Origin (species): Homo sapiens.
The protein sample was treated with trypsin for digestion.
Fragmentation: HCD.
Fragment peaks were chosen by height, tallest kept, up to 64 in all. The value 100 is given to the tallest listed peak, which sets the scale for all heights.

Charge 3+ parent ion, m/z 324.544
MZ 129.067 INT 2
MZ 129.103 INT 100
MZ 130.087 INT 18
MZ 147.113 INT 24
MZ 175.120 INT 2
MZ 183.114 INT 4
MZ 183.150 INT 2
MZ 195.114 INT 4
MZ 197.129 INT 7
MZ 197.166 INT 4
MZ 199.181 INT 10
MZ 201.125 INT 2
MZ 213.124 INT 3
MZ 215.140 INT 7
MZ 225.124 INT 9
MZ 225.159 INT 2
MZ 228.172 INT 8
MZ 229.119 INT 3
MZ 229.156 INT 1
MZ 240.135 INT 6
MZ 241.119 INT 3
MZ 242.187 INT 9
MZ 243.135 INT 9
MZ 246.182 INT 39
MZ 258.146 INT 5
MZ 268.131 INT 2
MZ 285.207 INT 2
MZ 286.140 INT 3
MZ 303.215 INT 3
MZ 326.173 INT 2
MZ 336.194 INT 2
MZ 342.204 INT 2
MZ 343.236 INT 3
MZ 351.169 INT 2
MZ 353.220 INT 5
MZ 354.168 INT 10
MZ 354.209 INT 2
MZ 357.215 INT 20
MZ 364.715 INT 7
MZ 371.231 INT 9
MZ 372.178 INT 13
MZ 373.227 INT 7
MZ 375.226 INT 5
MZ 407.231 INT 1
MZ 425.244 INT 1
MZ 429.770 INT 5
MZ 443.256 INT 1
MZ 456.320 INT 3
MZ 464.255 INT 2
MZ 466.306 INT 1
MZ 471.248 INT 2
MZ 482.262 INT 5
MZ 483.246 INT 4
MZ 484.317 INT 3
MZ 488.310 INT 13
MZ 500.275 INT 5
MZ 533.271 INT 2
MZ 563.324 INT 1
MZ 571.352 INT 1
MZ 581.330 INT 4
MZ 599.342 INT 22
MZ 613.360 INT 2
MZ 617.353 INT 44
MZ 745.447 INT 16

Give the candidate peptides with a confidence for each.
ILKEIEVK
Confidence: very high

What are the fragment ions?
y(1)-H2O+ 129.10
y(1)-NH3+ 130.09
y(1)+ 147.11
a(2)+ 199.18
internal EV-CO 201.13
internal EI-CO 215.14
internal EI-H2O 225.12
y(2)-H2O+ 228.17
internal EV 229.12
y(2)-NH3+ 229.16
internal KE-H2O 240.14
internal LK 242.19
internal EI 243.14
y(2)+ 246.18
internal KE 258.15
internal IEV 342.20
internal LKE-H2O 353.22
internal EIE-H2O 354.17
y(3)-H2O+ 357.22
y(6)-NH3++ 364.72
internal LKE 371.23
internal EIE 372.18
y(6)++ 373.23
y(3)+ 375.23
y(7)++ 429.77
a(4)+ 456.32
b(4)-H2O+ 466.31
internal EIEV 471.25
b(4)+ 484.32
y(4)+ 488.31
internal KEIE 500.28
y(5)-H2O+ 599.34
y(5)+ 617.35
y(6)+ 745.45